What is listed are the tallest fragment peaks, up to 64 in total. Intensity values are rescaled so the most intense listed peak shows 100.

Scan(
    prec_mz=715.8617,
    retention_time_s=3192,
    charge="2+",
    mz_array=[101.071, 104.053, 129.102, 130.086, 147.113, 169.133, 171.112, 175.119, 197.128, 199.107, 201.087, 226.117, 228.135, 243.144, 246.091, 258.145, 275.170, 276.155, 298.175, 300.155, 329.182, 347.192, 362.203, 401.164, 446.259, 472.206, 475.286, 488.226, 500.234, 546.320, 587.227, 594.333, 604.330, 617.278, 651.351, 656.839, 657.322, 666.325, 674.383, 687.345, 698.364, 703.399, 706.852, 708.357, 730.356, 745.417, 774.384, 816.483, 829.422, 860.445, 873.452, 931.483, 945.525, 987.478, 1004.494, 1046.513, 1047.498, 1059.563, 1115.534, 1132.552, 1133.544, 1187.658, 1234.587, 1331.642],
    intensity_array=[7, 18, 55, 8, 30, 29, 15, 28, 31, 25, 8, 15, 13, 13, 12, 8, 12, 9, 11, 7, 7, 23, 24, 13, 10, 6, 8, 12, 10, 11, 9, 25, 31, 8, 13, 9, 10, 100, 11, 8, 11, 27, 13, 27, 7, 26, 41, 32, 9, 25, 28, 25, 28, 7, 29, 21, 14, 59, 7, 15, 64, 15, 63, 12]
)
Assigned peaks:
666.325: y(14)++
1133.544: y(12)
1234.587: y(13)
129.102: y(1)-H2O
197.128: b(2)
147.113: y(1)
169.133: a(2)
745.417: y(8)
931.483: y(10)
860.445: y(9)
199.107: internal PT
362.203: y(4)
1046.513: y(11)
171.112: internal PT-CO
401.164: internal PTSD
706.852: precursor-H2O++
275.170: y(3)
1331.642: y(14)
546.320: y(6)
298.175: b(3)
674.383: y(7)
657.322: y(14)-H2O++
500.234: b(5)
587.227: internal PTSDAD
258.145: y(3)-NH3
130.086: y(1)-NH3
475.286: y(5)
329.182: y(7)-NH3++
101.071: imm(Q)
1115.534: y(12)-H2O
472.206: internal PTSDA
Suggested sequence: VPTSDADAQALSGAK
Certainty: 99%
PTMs: none | Precursor neutral mass: 1429.709 Da | Order not fixed by the main ion series: G13-A14
Likely co-fragmented peptide: EAVQMVSANNNVR, charge 2, m/z 716.35; its peaks: y(1) 175.119, b(2) 201.087, b(3) 300.155, y(7) 774.384, y(8) 873.452, y(9) 1004.494, y(10) 1132.552

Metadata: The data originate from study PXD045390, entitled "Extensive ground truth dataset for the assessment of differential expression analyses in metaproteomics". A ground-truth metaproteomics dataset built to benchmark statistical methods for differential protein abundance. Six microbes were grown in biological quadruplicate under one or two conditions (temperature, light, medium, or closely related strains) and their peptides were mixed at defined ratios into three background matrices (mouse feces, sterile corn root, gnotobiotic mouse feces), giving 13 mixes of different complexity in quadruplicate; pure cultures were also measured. The sample was digested using trypsin. Mass spectrometer Orbitrap Exploris 480, fragmentation HCD.